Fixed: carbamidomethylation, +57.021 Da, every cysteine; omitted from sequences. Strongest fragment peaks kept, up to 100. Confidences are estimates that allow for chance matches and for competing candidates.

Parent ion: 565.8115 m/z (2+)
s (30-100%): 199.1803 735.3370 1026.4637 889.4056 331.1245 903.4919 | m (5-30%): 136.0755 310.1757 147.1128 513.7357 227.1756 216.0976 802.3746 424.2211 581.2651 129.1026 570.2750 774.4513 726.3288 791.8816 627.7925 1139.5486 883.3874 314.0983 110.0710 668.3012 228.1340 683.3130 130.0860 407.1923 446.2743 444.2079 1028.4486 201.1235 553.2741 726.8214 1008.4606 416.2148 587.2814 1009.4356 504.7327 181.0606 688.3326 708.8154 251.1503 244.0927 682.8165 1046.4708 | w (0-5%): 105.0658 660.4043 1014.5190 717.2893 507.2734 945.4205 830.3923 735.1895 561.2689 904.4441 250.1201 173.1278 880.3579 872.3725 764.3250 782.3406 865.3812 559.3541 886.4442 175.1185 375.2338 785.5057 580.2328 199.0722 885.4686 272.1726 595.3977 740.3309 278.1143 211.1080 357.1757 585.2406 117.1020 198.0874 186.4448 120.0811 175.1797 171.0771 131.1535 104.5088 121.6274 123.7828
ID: VQENTIASLR
Confidence: good
Alternative assignments: n/a
Elemental formula: C47H83N15O17; Calculated monoisotopic mass: 1129.6091 Da; Precursor error: -0.6 ppm; Intensity explained: 10%; Backbone bonds with an ion: 7 of 9; Protein match: Glycerophosphocholine phosphodiesterase GPCPD1 (GPCPD1, Q9NPB8); Position in protein: 338-347; Taxon: Homo sapiens; Precursor neutral mass: 1129.608 Da
Peak identities: 175.12 y1, 211.11 b2-NH3, 228.13 b2, 357.18 b3, 375.23 y3, 446.27 y4, 507.27 y9-H2O(2+), 559.35 y5, 660.40 y6, 774.45 y7, 885.47 y8-H2O, 903.49 y8, 1014.52 y9-NH3

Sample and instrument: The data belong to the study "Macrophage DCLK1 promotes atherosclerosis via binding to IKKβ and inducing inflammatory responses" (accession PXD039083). Organism(s): Homo sapiens. Conditions of this sample: strain: HEK293T; material: cell lysate immunoprecipitate; genotype: Flag-DCLK1 overexpression; extract: co-immunoprecipitation. Enzyme used for proteolysis: trypsin. How were the spectra acquired? On Q Exactive Plus, using HCD.